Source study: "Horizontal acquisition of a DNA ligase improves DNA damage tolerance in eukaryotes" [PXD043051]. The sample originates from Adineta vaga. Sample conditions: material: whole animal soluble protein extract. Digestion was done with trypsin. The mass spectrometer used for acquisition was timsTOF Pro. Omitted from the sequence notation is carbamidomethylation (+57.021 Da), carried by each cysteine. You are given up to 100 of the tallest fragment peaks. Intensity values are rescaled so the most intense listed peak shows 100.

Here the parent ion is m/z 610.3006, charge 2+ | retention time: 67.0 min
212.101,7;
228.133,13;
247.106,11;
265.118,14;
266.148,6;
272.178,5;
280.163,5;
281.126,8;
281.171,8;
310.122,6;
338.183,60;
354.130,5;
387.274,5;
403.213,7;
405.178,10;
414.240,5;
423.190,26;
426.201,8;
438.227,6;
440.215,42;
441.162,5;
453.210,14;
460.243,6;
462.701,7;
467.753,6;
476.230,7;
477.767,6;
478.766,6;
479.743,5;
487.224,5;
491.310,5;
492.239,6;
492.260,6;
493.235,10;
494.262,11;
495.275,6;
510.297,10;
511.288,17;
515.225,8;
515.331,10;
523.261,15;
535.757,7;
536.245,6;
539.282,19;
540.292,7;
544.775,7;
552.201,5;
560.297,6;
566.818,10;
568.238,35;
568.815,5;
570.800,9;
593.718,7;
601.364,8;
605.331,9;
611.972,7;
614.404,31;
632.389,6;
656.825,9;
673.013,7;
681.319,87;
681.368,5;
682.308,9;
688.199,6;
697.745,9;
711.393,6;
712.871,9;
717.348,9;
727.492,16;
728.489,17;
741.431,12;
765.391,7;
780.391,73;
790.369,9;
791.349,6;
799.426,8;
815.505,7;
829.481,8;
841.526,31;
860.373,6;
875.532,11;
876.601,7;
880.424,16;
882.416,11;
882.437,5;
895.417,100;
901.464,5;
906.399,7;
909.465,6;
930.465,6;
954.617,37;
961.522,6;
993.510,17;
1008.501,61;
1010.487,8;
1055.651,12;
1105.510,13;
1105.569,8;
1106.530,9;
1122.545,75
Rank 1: PNIDVIDDYR [low]; alternatively PNLDVIDDYR [low]
Neutral mass: 1218.587 Da
Fragment assignments under the best match: 212.101 is b2, 228.133 is int NI, 338.183 is y2, 423.190 is b4-NH3, 440.215 is b4, 453.210 is y3, 511.288 is a5, 539.282 is b5, 568.238 is y4, 681.319 is y5, 780.391 is y6, 882.416 is b8, 895.417 is y7, 1008.501 is y8, 1105.510 is y9-NH3, 1122.545 is y9